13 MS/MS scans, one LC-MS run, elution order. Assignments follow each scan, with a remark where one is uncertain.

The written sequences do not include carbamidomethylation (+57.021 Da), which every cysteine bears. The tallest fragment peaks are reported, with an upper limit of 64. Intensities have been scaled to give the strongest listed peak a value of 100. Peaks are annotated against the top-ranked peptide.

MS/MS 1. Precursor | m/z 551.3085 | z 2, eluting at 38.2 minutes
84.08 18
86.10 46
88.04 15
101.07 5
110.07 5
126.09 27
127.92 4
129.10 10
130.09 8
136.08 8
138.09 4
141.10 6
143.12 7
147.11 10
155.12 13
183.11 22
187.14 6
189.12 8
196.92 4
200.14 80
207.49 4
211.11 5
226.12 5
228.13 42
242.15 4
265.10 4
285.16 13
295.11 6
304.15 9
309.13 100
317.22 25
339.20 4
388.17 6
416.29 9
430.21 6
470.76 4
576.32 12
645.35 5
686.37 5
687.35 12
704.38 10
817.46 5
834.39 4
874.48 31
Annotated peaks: 147.11 (y1 +K), 317.22 (y2 +K[+42.0106]), 416.29 (y3 +V), 576.32 (y4 +C), 704.38 (y5 +Q), 817.46 (y6 +I), 874.48 (y7 +G), 228.13 (b2 +NL), 285.16 (b3 +G), 129.10 (y1-H2O), 130.09 (y1-NH3), 687.35 (y5-NH3), 211.11 (b2-NH3), 200.14 (a2), 242.15 (int IQ), 388.17 (int QCV), 430.21 (int CVK[+42.0106]), 84.08 (K-NH3 immonium), 86.10 (L/I immonium), 101.07 (Q immonium), 126.09 (K(ac)-NH3 immonium), 143.12 (K(ac) immonium)
Likeliest peptide: NLGIQCVK[+42.0106]K (prob. 99%)
Cleavages seen: 7 of 8
Species: Homo sapiens
Measured neutral mass: 1100.602 Da
Order not fixed by the main ion series: N1-L2

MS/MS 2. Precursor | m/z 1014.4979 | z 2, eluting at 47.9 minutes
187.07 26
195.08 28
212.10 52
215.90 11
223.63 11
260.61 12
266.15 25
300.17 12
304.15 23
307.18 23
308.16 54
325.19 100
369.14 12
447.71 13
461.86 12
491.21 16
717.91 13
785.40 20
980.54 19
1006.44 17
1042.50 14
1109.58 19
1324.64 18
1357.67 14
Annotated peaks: 491.21 (y5), 212.10 (b2 +NP), 325.19 (b3 +L), 980.54 (b9), 1109.58 (b10 +E), 195.08 (b2-NH3), 307.18 (b3-H2O), 308.16 (b3-NH3), 187.07 (int GE)
Likeliest peptide: NPLPSKETIEQEK[+42.0106]QAGES at M+1 (prob. 75%)
Measured neutral mass: 2026.981 Da (M+1 peak)

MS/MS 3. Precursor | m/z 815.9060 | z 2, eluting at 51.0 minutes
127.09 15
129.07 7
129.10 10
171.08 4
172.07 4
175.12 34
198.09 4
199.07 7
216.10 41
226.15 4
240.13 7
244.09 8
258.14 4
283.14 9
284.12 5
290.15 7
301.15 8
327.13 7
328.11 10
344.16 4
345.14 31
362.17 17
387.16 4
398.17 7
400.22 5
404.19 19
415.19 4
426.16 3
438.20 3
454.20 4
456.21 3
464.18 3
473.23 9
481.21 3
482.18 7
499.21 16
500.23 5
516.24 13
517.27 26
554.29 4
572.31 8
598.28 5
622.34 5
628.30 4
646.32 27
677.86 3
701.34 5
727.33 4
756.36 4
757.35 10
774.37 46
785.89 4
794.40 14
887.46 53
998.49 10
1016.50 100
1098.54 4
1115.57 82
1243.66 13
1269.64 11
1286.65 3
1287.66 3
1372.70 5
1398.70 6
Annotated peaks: 175.12 (y1 +R), 290.15 (y2 +D), 404.19 (y3 +N), 517.27 (y4 +L), 646.32 (y5 +E), 774.37 (y6 +Q), 887.46 (y7 +L), 1016.50 (y8 +E), 1115.57 (y9 +V), 216.10 (b2 +TN), 345.14 (b3 +E), 516.24 (b4 +K[+43.0058]), 387.16 (y3-NH3), 628.30 (y5-H2O), 756.36 (y6-H2O), 757.35 (y6-NH3), 998.49 (y8-H2O), 1098.54 (y9-NH3), 1269.64 (y10-NH3), 1398.70 (y11-NH3), 198.09 (b2-H2O), 199.07 (b2-NH3), 327.13 (b3-H2O), 328.11 (b3-NH3), 499.21 (b4-NH3), 598.28 (b5-NH3), 244.09 (int NE), 283.14 (int EK[+43.0058]-H2O), 301.15 (int EK[+43.0058]), 400.22 (int EK[+43.0058]V), 415.19 (int NEK[+43.0058])
Likeliest peptide: TNEK[+43.0058]VELQELNDR (prob. 90%)
Cleavages seen: 11 of 12
Measured neutral mass: 1629.797 Da
Order not fixed by the main ion series: T1-N2

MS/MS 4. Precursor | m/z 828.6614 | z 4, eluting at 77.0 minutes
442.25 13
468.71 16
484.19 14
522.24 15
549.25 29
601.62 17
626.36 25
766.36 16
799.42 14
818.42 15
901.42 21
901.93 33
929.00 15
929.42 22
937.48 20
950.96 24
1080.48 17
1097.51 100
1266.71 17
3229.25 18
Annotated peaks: 766.36 (y6), 929.42 (y7 +Y), 1097.51 (y9 +PA), 549.25 (y9(2+)), 901.42 (b16(2+)), 950.96 (b17(2+) +V), 1080.48 (y9-NH3), 901.93 (b16(2+) M+1)
Likeliest peptide: MK[+42.0106]ETAENYLGHTAKNAVITVPAYFNDSQR at M+1 (prob. 40%); alternatively MKETAENYLGHTAK[+42.0106]NAVITVPAYFNDSQR at M+1 (prob. 20%)
Localization is not certain.
Measured neutral mass: 3310.616 Da (M+1 peak)

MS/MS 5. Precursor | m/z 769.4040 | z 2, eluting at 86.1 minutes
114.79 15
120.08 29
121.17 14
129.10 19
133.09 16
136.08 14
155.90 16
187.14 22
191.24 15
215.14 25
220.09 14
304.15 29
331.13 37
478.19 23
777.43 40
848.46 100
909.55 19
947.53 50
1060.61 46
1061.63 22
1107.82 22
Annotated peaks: 777.43 (y6), 848.46 (y7 +A), 947.53 (y8 +V), 1060.61 (y9 +L), 331.13 (b3 +SDQ), 478.19 (b4 +F), 120.08 (F immonium)
Likeliest peptide: SDQFLVAFK[+42.0106]EVGR (prob. 90%)
Cleavages seen: 5 of 12
Species: Homo sapiens
Measured neutral mass: 1536.793 Da
Order not fixed by the main ion series: S1-Q3, F8-R13

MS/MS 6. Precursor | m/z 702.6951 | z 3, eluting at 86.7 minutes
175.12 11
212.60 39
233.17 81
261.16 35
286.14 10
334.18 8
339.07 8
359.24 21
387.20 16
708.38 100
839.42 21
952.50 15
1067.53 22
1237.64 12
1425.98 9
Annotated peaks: 175.12 (y1 +R), 359.24 (y3 +LA), 708.38 (y6 +PHD), 839.42 (y7 +M), 952.50 (y8 +L), 1067.53 (y9 +D), 1237.64 (y10 +K[+42.0106]), 261.16 (b2 +FL), 233.17 (a2), 286.14 (int K[+42.0106]D)
Likeliest peptide: FLLSGTSYK[+42.0106]DLMPHDLAR (prob. 90%)
Cleavages seen: 8 of 17
Species: Homo sapiens
Measured neutral mass: 2105.063 Da
Order not fixed by the main ion series: F1-L2, L3-Y8, P13-D15, L16-A17

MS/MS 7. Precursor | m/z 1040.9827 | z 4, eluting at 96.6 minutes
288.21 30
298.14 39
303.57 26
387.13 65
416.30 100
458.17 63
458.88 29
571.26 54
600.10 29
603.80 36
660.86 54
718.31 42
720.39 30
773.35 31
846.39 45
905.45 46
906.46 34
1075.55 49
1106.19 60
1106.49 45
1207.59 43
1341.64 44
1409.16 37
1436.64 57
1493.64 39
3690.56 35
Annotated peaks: 416.30 (y3 +IRK), 905.45 (y7), 1075.55 (y8 +K[+42.0106]), 603.80 (y9(2+) +M), 387.13 (b3 +CPE), 458.17 (b4 +A), 571.26 (b5 +L), 718.31 (b6 +F), 846.39 (b7 +Q), 298.14 (int PEA)
Likeliest peptide: CPEALFQPSFLGMESCGIHETTFNSIMK[+42.0106]CDVDIRK at M+1 (prob. 90%)
Cleavages seen: 9 of 34
Measured neutral mass: 4159.902 Da (M+1 peak)
Order not fixed by the main ion series: C1-E3, P8-I26, C29-D32, I33-K35

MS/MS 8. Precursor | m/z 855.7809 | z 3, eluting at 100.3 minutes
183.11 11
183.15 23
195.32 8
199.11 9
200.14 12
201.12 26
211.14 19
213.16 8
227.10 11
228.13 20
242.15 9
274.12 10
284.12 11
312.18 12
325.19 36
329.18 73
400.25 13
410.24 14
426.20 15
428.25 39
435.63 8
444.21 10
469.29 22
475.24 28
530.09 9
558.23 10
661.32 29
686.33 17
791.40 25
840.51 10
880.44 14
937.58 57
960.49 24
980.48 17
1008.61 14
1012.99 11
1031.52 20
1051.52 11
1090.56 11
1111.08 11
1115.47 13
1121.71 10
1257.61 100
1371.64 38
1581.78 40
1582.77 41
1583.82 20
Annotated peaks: 312.18 (y2 +HR), 475.24 (y3 +Y), 661.32 (y4 +W), 960.49 (y6 +WL), 1031.52 (y7 +A), 1257.61 (y9 +PE), 1371.64 (y10 +N), 686.33 (y10(2+)), 1581.78 (y12 +PI), 791.40 (y12(2+)), 1012.99 (y17(2+)), 201.12 (b2 +SL), 329.18 (b3 +Q), 428.25 (b4 +V), 183.11 (b2-H2O), 410.24 (b4-H2O), 400.25 (a4), 183.15 (int PI-CO), 199.11 (int EP-CO), 200.14 (int QV-CO), 211.14 (int PI), 213.16 (int VL), 227.10 (int EP), 228.13 (int QV), 242.15 (int LQ), 284.12 (int GEP), 325.19 (int PIN)
Likeliest peptide: SLQVLGTVGEPINPEAWLWYHR (prob. 99%)
Cleavages seen: 12 of 21
Species: Homo sapiens
Measured neutral mass: 2564.321 Da
Order not fixed by the main ion series: S1-L2, G6-E10, P11-I12, P14-E15, W17-L18, H21-R22

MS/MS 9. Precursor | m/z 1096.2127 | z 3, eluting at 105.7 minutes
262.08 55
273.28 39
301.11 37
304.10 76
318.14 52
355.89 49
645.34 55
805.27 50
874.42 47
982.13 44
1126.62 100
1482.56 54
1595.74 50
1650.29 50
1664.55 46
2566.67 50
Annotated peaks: 645.34 (y5), 1126.62 (y10), 262.08 (b2 +TC)
Likeliest peptide: TCFETFPDK[+42.0106]VAIQLNDTHPALSIPELMR at M+1 (prob. 35%); alternatively TCFETFPDK[+42.0106]VAIQLN[+0.9840]DTHPALSIPELMR (prob. 15%)
The 1 Da shift has two readings: isotope or deamidation.
Measured neutral mass: 3285.616 Da (M+1 peak)

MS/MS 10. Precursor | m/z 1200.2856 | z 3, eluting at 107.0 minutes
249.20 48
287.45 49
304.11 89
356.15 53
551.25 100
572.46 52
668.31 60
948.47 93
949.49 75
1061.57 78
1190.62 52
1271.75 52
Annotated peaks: 551.25 (y5), 948.47 (y9), 1061.57 (y10 +I), 1190.62 (y11 +E), 356.15 (int PEE)
Likeliest peptide: QSKPVTTPEEIAQVATISANGDK[+42.0106]EIGNIISDAMK at M+1 (prob. 45%); alternatively QSK[+42.0106]PVTTPEEIAQVATISANGDKEIGNIISDAMK at M+1 (prob. 15%)
Localization is not certain.
Measured neutral mass: 3597.835 Da (M+1 peak)

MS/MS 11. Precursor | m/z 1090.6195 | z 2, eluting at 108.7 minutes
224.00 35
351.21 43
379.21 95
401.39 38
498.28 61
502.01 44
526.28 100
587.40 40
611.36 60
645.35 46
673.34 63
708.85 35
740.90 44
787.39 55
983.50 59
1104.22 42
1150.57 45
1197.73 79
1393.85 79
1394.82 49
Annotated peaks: 1197.73 (y10), 1393.85 (y12 +PV), 379.21 (b4), 526.28 (b5 +F), 673.34 (b6 +F), 787.39 (b7 +N), 983.50 (b9 +PV), 740.90 (b13(2+)), 351.21 (a4), 645.35 (a6), 498.28 (int PVMK[+42.0106]), 611.36 (int PVMK[+42.0106]L)
Likeliest peptide: AGLHFFNPVPVMK[+42.0106]LVEVIK (prob. 85%); alternatively AGLHFFNPVPVMKLVEVIK[+42.0106] (prob. 5%)
Localization is not certain.
Cleavages seen: 6 of 18
Species: Homo sapiens
Measured neutral mass: 2179.224 Da
Order not fixed by the main ion series: A1-H4, P8-V9, P10-K13, L14-K19

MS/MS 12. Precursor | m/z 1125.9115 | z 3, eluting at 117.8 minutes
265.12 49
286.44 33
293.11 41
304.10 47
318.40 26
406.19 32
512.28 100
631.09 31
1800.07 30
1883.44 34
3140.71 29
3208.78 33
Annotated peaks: 512.28 (y5), 293.11 (b2 +EY), 406.19 (b3 +I), 265.12 (a2)
Likeliest peptide: EYIFVSNIDNLGATVDLYILNHLMNPPNGK at M+1 (prob. 60%)
Measured neutral mass: 3374.713 Da (M+1 peak)

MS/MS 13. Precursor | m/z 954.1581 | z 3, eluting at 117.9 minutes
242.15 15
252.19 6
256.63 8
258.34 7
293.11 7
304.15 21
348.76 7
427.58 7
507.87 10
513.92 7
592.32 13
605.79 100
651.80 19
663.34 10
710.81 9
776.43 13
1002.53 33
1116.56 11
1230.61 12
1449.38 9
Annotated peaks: 592.32 (y5), 663.34 (y6 +A), 776.43 (y7 +L), 1002.53 (y9 +PE), 1116.56 (y10 +N), 1230.61 (y11 +N), 242.15 (b3 +GLA)
Likeliest peptide: GLALNFSVFYYEILNNPELACTLAK (prob. 90%)
Cleavages seen: 7 of 24
Species: Homo sapiens
Measured neutral mass: 2859.452 Da
Order not fixed by the main ion series: G1-A3, L4-L14, P17-E18, C21-K25

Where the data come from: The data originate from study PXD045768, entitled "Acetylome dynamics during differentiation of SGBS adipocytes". The sample analysed here came from Homo sapiens. Sample details: strain: SGBS; material: differentiating adipocytes (cells); treatment: adipogenic differentiation; extract: acetyl-lysine immunoaffinity enriched peptides. Peptides were generated by digestion with trypsin. The data come from Q Exactive HF.